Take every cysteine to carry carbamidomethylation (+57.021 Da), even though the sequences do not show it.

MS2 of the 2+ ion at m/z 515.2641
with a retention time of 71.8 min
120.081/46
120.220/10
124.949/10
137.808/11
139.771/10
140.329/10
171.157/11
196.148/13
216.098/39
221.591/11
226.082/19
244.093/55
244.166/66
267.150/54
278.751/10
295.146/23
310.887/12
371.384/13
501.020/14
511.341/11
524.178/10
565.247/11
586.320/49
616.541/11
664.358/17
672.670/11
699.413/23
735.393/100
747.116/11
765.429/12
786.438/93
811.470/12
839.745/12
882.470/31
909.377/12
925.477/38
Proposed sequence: NESLGGLDPK
Probability correct: 80%
Precursor neutral mass: 1028.514 Da
Interpreted peaks:
120.081/46 unassigned
120.220/10 unassigned
124.949/10 unassigned
137.808/11 unassigned
139.771/10 unassigned
140.329/10 unassigned
171.157/11 unassigned
196.148/13 unassigned
216.098/39 a2
221.591/11 unassigned
226.082/19 b2-H2O
244.093/55 b2
244.166/66 y2
267.150/54 unassigned
278.751/10 unassigned
295.146/23 unassigned
310.887/12 unassigned
371.384/13 unassigned
501.020/14 unassigned
511.341/11 unassigned
524.178/10 unassigned
565.247/11 unassigned
586.320/49 y6
616.541/11 unassigned
664.358/17 unassigned
672.670/11 unassigned
699.413/23 unassigned
735.393/100 unassigned
747.116/11 unassigned
765.429/12 unassigned
786.438/93 y8
811.470/12 unassigned
839.745/12 unassigned
882.470/31 unassigned
909.377/12 unassigned
925.477/38 unassigned

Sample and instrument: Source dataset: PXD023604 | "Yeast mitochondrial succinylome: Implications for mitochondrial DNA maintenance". This sample is of Saccharomyces cerevisiae origin. The sample: material: mitochondria (mitoplasts); genotype: wild type; extract: anti-succinyllysine enrichment. Enzymatic digestion was performed using trypsin. Instrument: LTQ Orbitrap Elite; fragmentation: HCD.